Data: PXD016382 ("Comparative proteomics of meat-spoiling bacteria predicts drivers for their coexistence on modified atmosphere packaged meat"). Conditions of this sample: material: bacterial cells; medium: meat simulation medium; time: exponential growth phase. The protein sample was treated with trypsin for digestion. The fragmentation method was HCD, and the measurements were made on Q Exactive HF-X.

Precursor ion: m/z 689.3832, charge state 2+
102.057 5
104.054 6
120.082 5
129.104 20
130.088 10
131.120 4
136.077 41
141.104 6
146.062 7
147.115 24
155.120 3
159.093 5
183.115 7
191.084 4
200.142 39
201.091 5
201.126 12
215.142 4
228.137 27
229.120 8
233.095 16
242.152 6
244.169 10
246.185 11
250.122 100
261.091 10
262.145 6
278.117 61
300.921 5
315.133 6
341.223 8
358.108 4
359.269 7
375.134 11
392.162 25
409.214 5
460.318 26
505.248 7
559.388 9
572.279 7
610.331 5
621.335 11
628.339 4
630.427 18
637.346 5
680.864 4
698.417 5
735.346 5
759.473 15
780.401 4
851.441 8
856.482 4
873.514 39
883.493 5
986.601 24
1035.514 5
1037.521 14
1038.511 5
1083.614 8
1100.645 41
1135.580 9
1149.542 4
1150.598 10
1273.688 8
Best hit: NYNLNEAVTLVK
Assignment confidence: 0.99
Mods: none; Elemental formula: C61H100N16O20; Monoisotopic mass: 1376.7300 Da; Intensity explained: 74%; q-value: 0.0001; Source protein: Large ribosomal subunit protein uL1 (rplA, A0A9Q3XUK3); Residues: 21-32; Protein's organism: Leuconostoc gasicomitatum; Observed mass: 1376.752 Da
Labelled peaks: 250.122 a2; 278.117 b2; 136.077 imm(Y); 1100.645 y10; 873.514 y8; 200.142 int NL-CO; 228.137 int NL; 460.318 y4; 392.162 b3; 986.601 y9; 147.115 y1; 129.104 y1-H2O; 630.427 y6; 759.473 y7; 201.126 int VT; 246.185 y2; 375.134 b3-NH3; 130.088 y1-NH3; 261.091 b2-NH3; 559.388 y5; 1083.614 y10-NH3; 183.115 int VT-H2O; 359.269 y3; 505.248 b4; 315.133 int NEA; 201.091 int EA; 102.057 imm(E); 680.864 precursor-NH3++; 856.482 y8-NH3; 215.142 int TL